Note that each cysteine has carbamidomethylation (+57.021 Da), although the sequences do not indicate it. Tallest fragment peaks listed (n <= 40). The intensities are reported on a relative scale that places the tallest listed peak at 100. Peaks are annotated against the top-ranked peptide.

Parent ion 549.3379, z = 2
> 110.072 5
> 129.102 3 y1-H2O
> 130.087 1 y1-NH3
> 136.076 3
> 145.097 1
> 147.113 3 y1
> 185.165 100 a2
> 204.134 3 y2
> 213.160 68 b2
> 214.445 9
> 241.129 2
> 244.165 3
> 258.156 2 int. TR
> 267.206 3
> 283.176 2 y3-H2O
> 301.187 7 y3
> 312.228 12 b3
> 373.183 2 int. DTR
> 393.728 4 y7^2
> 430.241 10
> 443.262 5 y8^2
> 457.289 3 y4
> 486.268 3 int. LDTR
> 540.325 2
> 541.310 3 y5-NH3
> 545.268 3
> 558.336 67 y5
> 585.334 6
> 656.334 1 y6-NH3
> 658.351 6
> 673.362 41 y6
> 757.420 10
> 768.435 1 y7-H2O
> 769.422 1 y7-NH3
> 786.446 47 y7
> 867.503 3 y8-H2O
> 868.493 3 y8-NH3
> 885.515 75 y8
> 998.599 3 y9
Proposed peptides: {"VIVLDTRPGK": "secure, 99%"}
PTMs: none | Elemental formula: C49H88N14O14 | Monoisotopic mass: 1096.6604 Da | Precursor error: +0.7 ppm | Share of listed intensity explained: 88% | Bonds covered: 9 of 9 | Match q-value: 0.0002 | Precursor neutral mass: 1096.661 Da | Order not shown by the fragments: none

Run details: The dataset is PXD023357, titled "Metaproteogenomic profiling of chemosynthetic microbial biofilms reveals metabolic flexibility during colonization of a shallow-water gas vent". Metaproteogenomic study of filamentous chemosynthetic microbial biofilms at a shallow-water CO2/H2S gas vent, comparing a young biofilm (grown 4 days on glass slides) with an established filament community on rocks. One sample of each stage was analysed by label-free metaproteomics, with metagenomes used for protein identification. Proteolytic enzyme: trypsin.